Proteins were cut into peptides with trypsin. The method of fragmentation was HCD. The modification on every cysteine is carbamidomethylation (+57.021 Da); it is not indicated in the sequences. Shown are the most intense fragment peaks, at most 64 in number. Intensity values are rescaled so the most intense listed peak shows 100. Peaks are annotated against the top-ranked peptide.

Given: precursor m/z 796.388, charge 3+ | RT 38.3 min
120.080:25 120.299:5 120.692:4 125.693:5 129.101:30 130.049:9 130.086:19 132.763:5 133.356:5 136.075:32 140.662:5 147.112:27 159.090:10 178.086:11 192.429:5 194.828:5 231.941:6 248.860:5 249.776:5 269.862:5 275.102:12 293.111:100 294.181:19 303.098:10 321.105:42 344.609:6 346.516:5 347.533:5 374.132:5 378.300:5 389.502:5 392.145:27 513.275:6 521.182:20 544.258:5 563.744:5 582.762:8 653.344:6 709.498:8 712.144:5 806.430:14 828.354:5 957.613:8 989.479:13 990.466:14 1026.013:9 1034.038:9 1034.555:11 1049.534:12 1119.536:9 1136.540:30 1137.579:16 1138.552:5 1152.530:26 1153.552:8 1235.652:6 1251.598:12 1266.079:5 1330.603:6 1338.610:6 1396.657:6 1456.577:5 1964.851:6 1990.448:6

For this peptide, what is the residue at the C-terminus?
Lysine [K].

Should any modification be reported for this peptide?
Yep: acetylation on the N-terminus.

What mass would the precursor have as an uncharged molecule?
Applying (m/z − 1.00728) × 3 yields 2386.142 Da.

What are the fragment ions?
120.080 is F immonium, 129.101 is y1-H2O, 130.049 is a1, 130.086 is y1-NH3, 136.075 is Y immonium, 147.112 is y1, 159.090 is W immonium, 293.111 is a2, 294.181 is y2, 303.098 is b2-H2O, 321.105 is b2, 374.132 is b3-H2O, 392.145 is b3, 521.182 is b4, 806.430 is y7, 989.479 is b9, 990.466 is b18^2, 1034.038 is y19^2, 1049.534 is y9, 1119.536 is y10-NH3, 1136.540 is y10, 1152.530 is b10, 1235.652 is y11, 1251.598 is b11, 1338.610 is b12

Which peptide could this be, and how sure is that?
[Acetyl]-DYAEVGRVGYVSGWGRNANFK (very high)

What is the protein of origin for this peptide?
Haptoglobin (HP, P00738), residues 271 to 291.